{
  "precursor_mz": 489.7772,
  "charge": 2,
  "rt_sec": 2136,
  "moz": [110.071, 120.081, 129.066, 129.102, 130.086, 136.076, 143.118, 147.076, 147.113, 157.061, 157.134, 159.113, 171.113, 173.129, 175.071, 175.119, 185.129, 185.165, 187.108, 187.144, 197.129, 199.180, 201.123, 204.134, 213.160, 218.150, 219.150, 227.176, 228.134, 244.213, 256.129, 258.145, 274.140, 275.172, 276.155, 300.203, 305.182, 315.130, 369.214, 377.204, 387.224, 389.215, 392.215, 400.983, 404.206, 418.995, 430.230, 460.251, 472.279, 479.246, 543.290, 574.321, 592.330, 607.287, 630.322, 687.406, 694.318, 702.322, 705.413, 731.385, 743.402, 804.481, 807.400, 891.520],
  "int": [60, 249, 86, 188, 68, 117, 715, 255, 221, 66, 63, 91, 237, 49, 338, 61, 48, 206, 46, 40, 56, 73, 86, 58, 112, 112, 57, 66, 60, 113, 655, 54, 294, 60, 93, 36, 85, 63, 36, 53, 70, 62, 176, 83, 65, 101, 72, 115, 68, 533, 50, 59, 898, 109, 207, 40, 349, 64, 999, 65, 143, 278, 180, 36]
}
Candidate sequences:
#1 SSVLLSSSAK 99%
Modifications: none | Formula: C41H75N11O16 | Matched intensity: 59% | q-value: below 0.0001 | Protein match: ATP/GTP-binding protein, putative (EHI_008100, C4LYE5) | Residues: 311-320 | Taxon: Entamoeba histolytica | Measured neutral mass: 977.540 Da | Stretches of unproven order: none
Fragment ions:
y1 147.113
y2 218.150
y3 305.182
y4 392.215
y5 479.246
y6 592.330
y7 705.413
y8 804.481
y9 891.520
b2 175.071
b3 274.140
b4 387.224
y1-H2O 129.102
y1-NH3 130.086
y2-NH3 201.123
y6-H2O 574.321
y7-H2O 687.406
b2-H2O 157.061
b3-H2O 256.129
b4-H2O 369.214
a2 147.076
int SV-CO 159.113
int VL-CO 185.165
int SV 187.108
int LL-CO 199.180
int VL 213.160
int LL 227.176
Probably mixed in: GILSM(ox)ANAGK, charge 2, m/z 489.26; its peaks: b2 171.113, y2 204.134, y3 275.172, y4 389.215, y5 460.251, y6 607.287, y7 694.318, y8 807.400

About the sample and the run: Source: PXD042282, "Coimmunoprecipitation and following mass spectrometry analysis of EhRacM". The biological material was derived from Entamoeba histolytica HM-1:IMSS. Experimental condition: strain: HM-1:IMSS; material: trophozoites; genotype: HA-EhRacM overexpression; treatment: DSP crosslinking; medium: BIS medium; extract: anti-HA co-immunoprecipitation eluate. Digestion protease: trypsin. The measurements were made on Orbitrap Fusion Lumos.